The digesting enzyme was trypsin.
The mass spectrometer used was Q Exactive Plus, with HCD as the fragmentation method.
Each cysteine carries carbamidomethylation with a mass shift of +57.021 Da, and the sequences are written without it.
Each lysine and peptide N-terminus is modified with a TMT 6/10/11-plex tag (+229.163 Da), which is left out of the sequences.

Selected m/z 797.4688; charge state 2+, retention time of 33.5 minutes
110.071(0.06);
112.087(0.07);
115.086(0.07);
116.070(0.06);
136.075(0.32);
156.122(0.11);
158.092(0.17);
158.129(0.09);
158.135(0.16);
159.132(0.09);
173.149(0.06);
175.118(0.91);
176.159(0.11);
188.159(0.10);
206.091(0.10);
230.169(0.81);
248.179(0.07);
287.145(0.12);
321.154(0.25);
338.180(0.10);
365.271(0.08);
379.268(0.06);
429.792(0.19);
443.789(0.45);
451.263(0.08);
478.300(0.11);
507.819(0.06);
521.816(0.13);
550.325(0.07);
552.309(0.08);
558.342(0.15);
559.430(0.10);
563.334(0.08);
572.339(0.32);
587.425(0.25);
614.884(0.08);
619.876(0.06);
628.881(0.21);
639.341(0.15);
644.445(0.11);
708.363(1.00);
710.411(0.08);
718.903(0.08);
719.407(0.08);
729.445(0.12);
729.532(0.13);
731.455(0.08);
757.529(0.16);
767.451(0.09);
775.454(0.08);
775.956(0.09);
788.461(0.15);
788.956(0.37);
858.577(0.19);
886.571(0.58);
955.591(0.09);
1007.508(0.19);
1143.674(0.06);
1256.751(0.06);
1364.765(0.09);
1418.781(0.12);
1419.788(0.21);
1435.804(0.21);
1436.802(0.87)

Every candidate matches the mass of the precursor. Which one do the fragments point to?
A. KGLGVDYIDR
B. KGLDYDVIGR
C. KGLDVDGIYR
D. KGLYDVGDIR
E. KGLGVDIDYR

C - KGLDVDGIYR.

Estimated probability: 98%
Interpreted peaks:
* 112.087 = Imm-R-NH3
* 136.075 = Imm-Y
* 158.092 = y1-NH3
* 175.118 = y1
* 230.169 = intact tag
* 321.154 = y2-NH3
* 338.180 = y2
* 451.263 = y3
* 559.430 = a1
* 563.334 = b7-H2O 2+
* 572.339 = b7 2+
* 587.425 = b1
* 619.876 = b8-H2O 2+
* 628.881 = b8 2+
* 644.445 = b2
* 710.411 = b9 2+
* 729.532 = a3
* 757.529 = b3
* 788.461 = precursor-H2O 2+
* 788.956 = precursor-NH3 2+
* 1007.508 = y9
* 1143.674 = b7
* 1256.751 = b8